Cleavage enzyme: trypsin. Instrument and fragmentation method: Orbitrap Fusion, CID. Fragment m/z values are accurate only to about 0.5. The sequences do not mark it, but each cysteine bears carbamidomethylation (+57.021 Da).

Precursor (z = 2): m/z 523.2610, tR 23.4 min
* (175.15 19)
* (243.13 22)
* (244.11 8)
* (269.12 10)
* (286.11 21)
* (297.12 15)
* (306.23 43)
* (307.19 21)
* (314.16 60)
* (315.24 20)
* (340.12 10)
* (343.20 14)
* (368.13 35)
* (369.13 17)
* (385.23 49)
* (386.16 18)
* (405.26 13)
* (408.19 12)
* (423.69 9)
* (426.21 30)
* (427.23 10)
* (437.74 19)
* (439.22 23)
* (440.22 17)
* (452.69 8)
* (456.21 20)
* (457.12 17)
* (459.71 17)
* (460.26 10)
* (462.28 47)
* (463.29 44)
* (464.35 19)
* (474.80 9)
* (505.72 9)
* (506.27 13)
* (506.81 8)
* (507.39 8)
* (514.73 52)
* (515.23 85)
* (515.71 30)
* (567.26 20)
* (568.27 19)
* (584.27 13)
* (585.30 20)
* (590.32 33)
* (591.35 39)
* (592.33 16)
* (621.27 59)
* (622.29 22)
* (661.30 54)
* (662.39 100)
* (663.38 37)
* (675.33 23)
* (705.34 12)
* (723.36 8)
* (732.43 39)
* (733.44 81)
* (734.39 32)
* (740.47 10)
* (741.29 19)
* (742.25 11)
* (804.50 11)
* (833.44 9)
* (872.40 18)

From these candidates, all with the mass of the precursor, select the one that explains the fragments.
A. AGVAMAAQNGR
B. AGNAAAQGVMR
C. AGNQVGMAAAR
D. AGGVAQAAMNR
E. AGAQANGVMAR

Final answer: B, AGNAAAQGVMR.

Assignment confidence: 99%
Labelled peaks:
p-NH3++ 515.23
b4 314.16
y6 661.30
p-H2O++ 514.73
b5 385.23
y4 462.28
y2 306.23
y7 732.43
y5 590.32
b6-NH3 439.22
b3 243.13
a4 286.11
b6 456.21
b7-NH3 567.26
y1 175.15
b5 iso1 386.16
b4-NH3 297.12
y3 405.26
b7 584.27
b9 740.47
b9-NH3 723.36